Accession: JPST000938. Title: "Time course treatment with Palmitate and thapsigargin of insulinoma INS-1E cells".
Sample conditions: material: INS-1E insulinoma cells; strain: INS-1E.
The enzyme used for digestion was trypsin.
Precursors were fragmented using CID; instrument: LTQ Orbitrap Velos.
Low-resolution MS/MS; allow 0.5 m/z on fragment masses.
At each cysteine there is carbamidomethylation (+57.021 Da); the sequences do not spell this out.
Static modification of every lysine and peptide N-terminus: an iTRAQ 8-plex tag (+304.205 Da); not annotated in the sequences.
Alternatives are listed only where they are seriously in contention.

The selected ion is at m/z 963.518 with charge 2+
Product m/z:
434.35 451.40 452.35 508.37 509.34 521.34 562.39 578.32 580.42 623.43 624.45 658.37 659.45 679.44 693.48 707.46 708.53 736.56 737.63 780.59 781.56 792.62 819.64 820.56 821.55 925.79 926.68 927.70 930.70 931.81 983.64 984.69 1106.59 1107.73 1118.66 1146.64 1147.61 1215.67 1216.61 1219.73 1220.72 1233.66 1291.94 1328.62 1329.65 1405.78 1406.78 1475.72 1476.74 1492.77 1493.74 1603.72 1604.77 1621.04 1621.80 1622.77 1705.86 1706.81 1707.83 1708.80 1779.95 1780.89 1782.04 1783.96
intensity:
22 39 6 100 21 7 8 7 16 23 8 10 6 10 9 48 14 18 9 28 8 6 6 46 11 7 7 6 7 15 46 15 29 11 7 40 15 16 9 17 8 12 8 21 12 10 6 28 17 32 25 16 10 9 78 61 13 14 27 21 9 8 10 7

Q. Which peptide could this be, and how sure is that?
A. ESGELYYSIEK
Probability: 0.99

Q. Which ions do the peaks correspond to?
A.
451.40 y1+
580.42 y2+
693.48 y3+
780.59 y4+
1106.59 y6+
1219.73 y7+
1405.78 y9+
1492.77 y10+
434.35 b1+
521.34 b2+
578.32 b3+
707.46 b4+
820.56 b5+
983.64 b6+
1146.64 b7+
1233.66 b8+
1475.72 b10+
562.39 y2-H2O+
926.68 y5-NH3+
1215.67 b8-H2O+
679.44 a4+
792.62 a5+
1118.66 a7+
452.35 y1+ isotope
708.53 b4+ isotope
781.56 y4+ isotope
821.55 b5+ isotope
984.69 b6+ isotope
1107.73 y6+ isotope
1147.61 b7+ isotope
1216.61 b8-H2O+ isotope
1220.72 y7+ isotope
1406.78 y9+ isotope
1476.74 b10+ isotope
1493.74 y10+ isotope

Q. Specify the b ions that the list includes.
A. b1, b2, b3, b4, b5, b6, b7, b8 and b10.

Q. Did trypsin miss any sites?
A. No missed cleavages.

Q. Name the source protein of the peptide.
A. TP53-binding protein 1 (Tp53bp1, F1M842, Rattus norvegicus), residues 1564 to 1574; the same sequence is also encoded elsewhere (other genes: 1).

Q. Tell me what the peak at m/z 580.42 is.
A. m/z 580.42 represents y2+, namely the last 2 residues (EK), charge 1+.